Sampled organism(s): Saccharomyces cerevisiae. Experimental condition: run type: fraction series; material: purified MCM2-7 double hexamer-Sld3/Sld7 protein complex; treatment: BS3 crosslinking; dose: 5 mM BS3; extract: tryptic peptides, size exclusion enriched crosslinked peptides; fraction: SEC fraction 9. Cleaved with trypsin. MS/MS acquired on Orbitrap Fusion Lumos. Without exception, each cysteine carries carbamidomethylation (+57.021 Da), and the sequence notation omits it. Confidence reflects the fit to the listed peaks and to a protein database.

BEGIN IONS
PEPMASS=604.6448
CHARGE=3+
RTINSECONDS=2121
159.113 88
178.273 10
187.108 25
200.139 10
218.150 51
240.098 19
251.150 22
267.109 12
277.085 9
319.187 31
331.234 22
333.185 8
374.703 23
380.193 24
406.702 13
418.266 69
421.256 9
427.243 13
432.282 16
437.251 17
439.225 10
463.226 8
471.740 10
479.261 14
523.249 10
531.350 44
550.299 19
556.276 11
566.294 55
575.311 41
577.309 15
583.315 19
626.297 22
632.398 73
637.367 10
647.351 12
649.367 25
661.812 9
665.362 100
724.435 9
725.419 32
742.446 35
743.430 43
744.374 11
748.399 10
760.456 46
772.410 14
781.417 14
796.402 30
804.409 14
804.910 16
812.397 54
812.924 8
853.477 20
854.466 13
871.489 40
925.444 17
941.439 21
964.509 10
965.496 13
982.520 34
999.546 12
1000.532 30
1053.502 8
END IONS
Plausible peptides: {"SVLHEVM[Oxidation]EQ[Ammonia-loss]QTISIAK": "more likely than not, 70%", "SVLHEVM[Oxidation]EQQ[Ammonia-loss]TISIAK": "less likely, 5%"}
Peak annotations under the best match: 218.150 -> y(2) +AK; 331.234 -> y(3) +I; 418.266 -> y(4) +S; 531.350 -> y(5) +I; 632.398 -> y(6) +T; 760.456 -> y(7) +Q; 871.489 -> y(8) +Q[Ammonia-loss]; 1000.532 -> y(9) +E; 187.108 -> b(2) +SV; 437.251 -> b(4) +LH; 566.294 -> b(5) +E; 665.362 -> b(6) +V; 333.185 -> b(6)^2; 812.397 -> b(7) +M[Oxidation]; 406.702 -> b(7)^2; 941.439 -> b(8) +E; 200.139 -> y(2)-H2O; 742.446 -> y(7)-H2O; 743.430 -> y(7)-NH3; 853.477 -> y(8)-H2O; 854.466 -> y(8)-NH3; 427.243 -> y(8)-H2O^2; 982.520 -> y(9)-H2O; 804.409 -> y(14)-H2O^2; 647.351 -> b(6)-H2O; 748.399 -> b(7)-CH4SO; 159.113 -> a(2); 637.367 -> a(6); 583.315 -> p-CH4SO^3; 240.098 -> int Q[Ammonia-loss]Q; 251.150 -> int LH; 267.109 -> int HE; 277.085 -> int M[Oxidation]E; 380.193 -> int LHE; 479.261 -> int VLHE; 804.910 -> y(14)-H2O^2 isotope